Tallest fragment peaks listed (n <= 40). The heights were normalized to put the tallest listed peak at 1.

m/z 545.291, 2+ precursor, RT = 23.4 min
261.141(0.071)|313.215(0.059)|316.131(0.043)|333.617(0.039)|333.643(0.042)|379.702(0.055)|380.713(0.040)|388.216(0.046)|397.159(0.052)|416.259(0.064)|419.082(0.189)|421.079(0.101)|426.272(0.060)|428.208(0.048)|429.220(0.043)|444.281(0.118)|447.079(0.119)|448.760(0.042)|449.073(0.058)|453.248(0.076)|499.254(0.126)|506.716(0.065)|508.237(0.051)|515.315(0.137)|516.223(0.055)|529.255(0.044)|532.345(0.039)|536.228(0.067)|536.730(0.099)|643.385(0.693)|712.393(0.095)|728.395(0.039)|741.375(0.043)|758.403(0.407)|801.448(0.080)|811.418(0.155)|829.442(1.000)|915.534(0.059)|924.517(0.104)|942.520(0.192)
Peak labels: 261.141 is y2, 379.702 is b7^2+, 426.272 is b4-H2O, 444.281 is b4, 515.315 is b5, 643.385 is b6, 741.375 is b7-NH3, 758.403 is b7, 801.448 is a8, 811.418 is b8-H2O, 829.442 is b8, 924.517 is b9-H2O, 942.520 is b9
Candidate: KTTIAQDALE
Confidence: 0.99
Other contenders: none close
Modified residues: none
Elemental formula: C46H80N12O18
Calculated monoisotopic mass: 1088.5714 Da
Share of listed intensity explained: 63%
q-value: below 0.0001
Source protein: OmpH-like outer membrane protein (CCNA_01991, A0A0H3C992)
Location: 96-105
Protein's organism: Caulobacter vibrioides
Precursor neutral mass: 1088.567 Da
Order not fixed by the main ion series: K1-I4

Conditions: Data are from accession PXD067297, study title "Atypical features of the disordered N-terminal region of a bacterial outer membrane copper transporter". The sample was obtained from Caulobacter vibrioides NA1000. Sample conditions: strain: NA1000; medium: PYE. Protein digestion was performed with trypsin. Data acquired on timsTOF Pro.